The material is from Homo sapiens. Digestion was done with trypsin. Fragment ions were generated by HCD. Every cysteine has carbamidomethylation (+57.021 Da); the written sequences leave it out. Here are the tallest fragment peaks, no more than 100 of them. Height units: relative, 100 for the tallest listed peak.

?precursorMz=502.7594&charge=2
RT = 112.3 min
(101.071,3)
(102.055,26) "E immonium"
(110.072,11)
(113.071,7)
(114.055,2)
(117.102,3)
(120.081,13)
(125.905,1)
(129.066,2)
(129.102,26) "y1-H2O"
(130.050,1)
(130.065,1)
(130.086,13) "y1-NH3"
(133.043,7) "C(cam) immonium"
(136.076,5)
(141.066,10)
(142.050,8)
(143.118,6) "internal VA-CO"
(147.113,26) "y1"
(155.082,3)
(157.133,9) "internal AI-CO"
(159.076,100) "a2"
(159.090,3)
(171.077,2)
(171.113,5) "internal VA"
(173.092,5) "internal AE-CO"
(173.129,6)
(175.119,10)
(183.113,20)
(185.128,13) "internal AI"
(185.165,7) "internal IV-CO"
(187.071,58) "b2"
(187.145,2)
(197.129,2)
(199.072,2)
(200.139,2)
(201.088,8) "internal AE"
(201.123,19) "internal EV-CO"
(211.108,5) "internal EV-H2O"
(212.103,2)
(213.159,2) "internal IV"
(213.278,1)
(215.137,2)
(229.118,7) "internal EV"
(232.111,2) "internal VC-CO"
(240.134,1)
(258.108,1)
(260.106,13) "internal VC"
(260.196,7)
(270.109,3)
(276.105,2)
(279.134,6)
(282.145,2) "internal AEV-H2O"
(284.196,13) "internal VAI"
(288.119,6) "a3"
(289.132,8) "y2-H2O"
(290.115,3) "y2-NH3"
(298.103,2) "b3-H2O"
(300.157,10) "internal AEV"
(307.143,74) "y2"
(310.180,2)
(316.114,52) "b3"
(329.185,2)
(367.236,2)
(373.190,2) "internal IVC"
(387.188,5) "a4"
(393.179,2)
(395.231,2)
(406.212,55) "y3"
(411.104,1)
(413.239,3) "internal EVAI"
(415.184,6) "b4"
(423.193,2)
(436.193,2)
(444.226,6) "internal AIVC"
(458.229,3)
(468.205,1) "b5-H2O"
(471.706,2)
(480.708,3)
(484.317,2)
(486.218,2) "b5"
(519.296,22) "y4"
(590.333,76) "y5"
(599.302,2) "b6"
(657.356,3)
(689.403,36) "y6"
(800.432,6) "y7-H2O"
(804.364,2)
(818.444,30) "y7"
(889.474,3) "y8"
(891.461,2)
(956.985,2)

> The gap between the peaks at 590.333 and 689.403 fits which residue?
Taking the difference yields 99.070, in agreement with valine (V), residue mass 99.068.

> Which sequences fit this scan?
N[+0.9840]AEVAIVCK
Certainty: confident, 99%
Other possibilities: n/a

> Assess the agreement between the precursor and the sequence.
Compared with the calculated m/z (502.7577), the error amounts to +3.4 ppm.